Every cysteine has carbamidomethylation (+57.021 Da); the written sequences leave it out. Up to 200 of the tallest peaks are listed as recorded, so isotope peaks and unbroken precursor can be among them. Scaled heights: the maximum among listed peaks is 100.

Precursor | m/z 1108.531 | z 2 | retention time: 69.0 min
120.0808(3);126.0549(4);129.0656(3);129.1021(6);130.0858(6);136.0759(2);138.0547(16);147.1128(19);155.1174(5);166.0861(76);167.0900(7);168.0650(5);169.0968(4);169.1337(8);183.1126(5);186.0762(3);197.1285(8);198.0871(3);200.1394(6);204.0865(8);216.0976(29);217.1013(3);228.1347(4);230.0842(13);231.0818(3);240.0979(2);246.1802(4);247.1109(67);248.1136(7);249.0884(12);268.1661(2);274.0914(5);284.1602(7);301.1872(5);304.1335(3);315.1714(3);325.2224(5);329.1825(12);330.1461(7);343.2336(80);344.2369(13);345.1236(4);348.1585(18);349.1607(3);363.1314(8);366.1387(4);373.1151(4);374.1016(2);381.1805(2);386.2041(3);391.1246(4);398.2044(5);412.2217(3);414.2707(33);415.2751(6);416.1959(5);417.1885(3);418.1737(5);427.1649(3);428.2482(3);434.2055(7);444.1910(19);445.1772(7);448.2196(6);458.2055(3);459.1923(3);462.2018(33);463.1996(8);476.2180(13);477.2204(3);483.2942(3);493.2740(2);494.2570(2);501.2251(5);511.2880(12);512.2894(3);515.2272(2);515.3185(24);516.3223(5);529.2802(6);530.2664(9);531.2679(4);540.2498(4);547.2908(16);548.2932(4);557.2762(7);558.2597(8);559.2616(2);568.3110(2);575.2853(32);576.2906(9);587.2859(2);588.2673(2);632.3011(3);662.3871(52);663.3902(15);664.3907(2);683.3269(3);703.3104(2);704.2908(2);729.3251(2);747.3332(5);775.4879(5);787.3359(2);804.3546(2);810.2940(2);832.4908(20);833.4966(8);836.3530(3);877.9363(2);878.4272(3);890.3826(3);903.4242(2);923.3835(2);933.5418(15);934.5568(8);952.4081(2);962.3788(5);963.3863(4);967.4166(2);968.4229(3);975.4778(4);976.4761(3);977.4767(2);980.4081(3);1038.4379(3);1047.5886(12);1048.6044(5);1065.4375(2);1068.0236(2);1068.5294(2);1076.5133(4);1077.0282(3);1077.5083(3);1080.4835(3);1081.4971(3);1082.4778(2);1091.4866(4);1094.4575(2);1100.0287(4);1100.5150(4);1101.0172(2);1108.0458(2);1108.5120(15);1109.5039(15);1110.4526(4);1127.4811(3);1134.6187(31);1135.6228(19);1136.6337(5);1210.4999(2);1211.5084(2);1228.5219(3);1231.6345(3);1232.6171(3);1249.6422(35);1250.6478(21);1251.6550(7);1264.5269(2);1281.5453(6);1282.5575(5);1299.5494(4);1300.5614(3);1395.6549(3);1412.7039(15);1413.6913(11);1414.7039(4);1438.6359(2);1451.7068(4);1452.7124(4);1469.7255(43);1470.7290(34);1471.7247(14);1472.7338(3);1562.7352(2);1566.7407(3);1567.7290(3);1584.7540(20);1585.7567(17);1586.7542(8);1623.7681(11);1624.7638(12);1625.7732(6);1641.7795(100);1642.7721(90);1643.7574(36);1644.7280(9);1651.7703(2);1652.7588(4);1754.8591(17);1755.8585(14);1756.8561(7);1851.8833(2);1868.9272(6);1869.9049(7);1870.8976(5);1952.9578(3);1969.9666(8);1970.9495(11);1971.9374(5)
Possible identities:
* VM(+15.99)TNIGDGYDSNTGIFTAPVK, high, 99%
Mods: oxidation on M2; Intensity explained: 71%; Bonds covered: 18 of 20; Source protein: C1q domain-containing protein (LOC127368400, A0A8P4KRU9); Position in protein: 95-115; Taxon: Dicentrarchus labrax; Measured neutral mass: 2215.047 Da
Annotation: imm F 120.0808; y1-H2O 129.1021; y1-NH3 130.0858; imm Y 136.0759; y1 147.1128; internal AP 169.0968; internal PV-CO 169.1337; b2-CH4SO 183.1126; internal PV 197.1285; internal TN-H2O 198.0871; internal NI-CO 200.1394; internal TN 216.0976; internal TN M+1 217.1013; internal NI 228.1347; internal M(+15.99)T-H2O 231.0818; y2 246.1802; b2 247.1109; b2 M+1 248.1136; internal M(+15.99)T 249.0884; internal APV 268.1661; b3-CH4SO 284.1602; y3-H2O 325.2224; internal TNI 329.1825; b3-H2O 330.1461; y3 343.2336; y3 M+1 344.2369; internal M(+15.99)TN-H2O 345.1236; b3 348.1585; b3 M+1 349.1607; internal M(+15.99)TN 363.1314; internal TNIG 386.2041; b4-CH4SO 398.2044; y4 414.2707; y4 M+1 415.2751; a4 434.2055; b4-H2O 444.1910; b4-NH3 445.1772; b4 462.2018; internal M(+15.99)TNI 476.2180; internal M(+15.99)TNI M+1 477.2204; b5-CH4SO 511.2880; b5-CH4SO M+1 512.2894; y5 515.3185; y5 M+1 516.3223; a5 547.2908; a5 M+1 548.2932; b5-H2O 557.2762; b5-NH3 558.2597; b5-NH3 M+1 559.2616; b6-CH4SO 568.3110; b5 575.2853; b5 M+1 576.2906; b6 632.3011; y6 662.3871; y6 M+1 663.3902; y6 M+2 664.3907; b7-H2O 729.3251; b7 747.3332; b8-NH3 787.3359; b8 804.3546; y8 832.4908; y8 M+1 833.4966; y17++ 877.9363; b9-CH4SO 903.4242; y9 933.5418; b9 967.4166; b9 M+1 968.4229; y10 1047.5886; y11 1134.6187; y11 M+1 1135.6228; y11 M+2 1136.6337; y12-H2O 1231.6345; y12-NH3 1232.6171; y12 1249.6422; y12 M+1 1250.6478; y12 M+2 1251.6550; y13 1412.7039; y14-H2O 1451.7068; y14-H2O M+1 1452.7124; y14 1469.7255; y14 M+1 1470.7290; y14 M+2 1471.7247; y14 M+3 1472.7338; y15-H2O 1566.7407; y15-NH3 1567.7290; y15 1584.7540; y15 M+1 1585.7567; y15 M+2 1586.7542; y16-H2O 1623.7681; y16-H2O M+1 1624.7638; y16-H2O M+2 1625.7732; y16 1641.7795; y16 M+1 1642.7721; y17 1754.8591; y17 M+1 1755.8585; y17 M+2 1756.8561; y18-NH3 1851.8833; y19 1969.9666

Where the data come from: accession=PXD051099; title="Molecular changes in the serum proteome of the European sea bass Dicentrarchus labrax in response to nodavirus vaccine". organism=Dicentrarchus labrax. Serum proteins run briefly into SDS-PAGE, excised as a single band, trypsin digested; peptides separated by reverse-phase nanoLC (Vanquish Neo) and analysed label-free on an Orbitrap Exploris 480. Conditions of this sample: material: blood serum. The digest was prepared with trypsin. MS used: Orbitrap Exploris 480.